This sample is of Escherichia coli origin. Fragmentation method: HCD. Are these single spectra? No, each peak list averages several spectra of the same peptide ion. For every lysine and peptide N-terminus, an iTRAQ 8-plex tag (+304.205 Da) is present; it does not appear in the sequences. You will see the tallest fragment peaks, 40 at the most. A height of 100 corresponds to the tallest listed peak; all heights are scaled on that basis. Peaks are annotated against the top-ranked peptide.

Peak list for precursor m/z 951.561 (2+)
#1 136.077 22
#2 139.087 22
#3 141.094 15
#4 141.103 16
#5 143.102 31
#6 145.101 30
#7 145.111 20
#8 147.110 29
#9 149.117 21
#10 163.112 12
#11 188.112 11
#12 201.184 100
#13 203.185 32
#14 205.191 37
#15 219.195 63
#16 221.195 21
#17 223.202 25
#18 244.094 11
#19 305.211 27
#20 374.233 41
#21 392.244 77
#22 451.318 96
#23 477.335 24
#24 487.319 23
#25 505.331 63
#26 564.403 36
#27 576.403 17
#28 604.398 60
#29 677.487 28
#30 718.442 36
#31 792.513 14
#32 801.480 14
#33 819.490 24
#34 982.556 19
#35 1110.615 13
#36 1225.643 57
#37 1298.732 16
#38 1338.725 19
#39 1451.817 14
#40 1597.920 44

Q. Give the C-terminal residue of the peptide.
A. Lysine, written K.

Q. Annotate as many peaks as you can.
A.
451.318	y(1)
564.403	y(2)
677.487	y(3)
792.513	y(4)
1298.732	y(8)
392.244	b(1)
505.331	b(2)
604.398	b(3)
718.442	b(4)
819.490	b(5)
982.556	b(6)
1110.615	b(7)
1225.643	b(8)
1338.725	b(9)
1451.817	b(10)
487.319	b(2)-H2O
801.480	b(5)-H2O
477.335	a(2)
576.403	a(3)
244.094	internal QD
136.077	immonium Y
305.211	cleaved tag

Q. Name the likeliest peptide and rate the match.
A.
- SLVNTYQDILK: 0.99

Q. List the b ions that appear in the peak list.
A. b1, b2, b3, b4, b5, b6, b7, b8, b9 and b10.